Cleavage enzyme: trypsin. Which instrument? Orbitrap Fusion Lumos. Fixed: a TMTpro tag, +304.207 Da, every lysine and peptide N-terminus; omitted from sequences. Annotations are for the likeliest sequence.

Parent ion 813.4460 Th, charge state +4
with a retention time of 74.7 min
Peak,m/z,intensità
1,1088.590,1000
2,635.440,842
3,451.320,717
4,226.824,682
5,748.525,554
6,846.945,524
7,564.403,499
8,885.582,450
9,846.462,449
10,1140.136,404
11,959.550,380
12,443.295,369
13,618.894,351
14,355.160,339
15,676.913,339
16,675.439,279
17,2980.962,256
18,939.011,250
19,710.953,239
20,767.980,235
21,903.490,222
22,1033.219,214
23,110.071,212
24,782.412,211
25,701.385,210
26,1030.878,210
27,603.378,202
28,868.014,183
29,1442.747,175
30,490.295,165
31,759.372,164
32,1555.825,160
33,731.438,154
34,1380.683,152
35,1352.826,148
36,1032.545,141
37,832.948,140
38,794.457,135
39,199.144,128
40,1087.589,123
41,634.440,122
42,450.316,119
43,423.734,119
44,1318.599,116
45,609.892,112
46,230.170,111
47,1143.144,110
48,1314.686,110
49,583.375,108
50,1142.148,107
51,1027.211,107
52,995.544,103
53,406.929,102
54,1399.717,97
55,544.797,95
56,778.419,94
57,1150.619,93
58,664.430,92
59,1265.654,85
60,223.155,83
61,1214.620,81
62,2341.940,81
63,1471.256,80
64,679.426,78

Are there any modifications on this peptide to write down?
No.

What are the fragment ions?
451.32 [y1], 564.40 [y2], 679.43 [y3], 794.46 [y4], 1150.62 [y8], 1265.65 [y9], 583.38 [b5^2], 618.89 [b6^2], 675.44 [b7^2], 710.95 [b8^2], 767.98 [b9^2], 868.01 [b11^2], 609.89 [b6-H2O^2], 110.07 [imm(H)]

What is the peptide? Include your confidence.
KVLESAIANAEHNDGADIDDLK
Probability: 0.99
Further peaks fit a co-eluting peptide: GQIQDIEPEQIHLAIK (3+), giving 490.30 [b2], 603.38 [b3], 635.44 [y3], 731.44 [b4], 748.53 [y4], 846.46 [b5], 885.58 [y5], 959.55 [b6], 1088.59 [b7], 1314.69 [b9], 1352.83 [y9], 1442.75 [b10], 1555.83 [b11]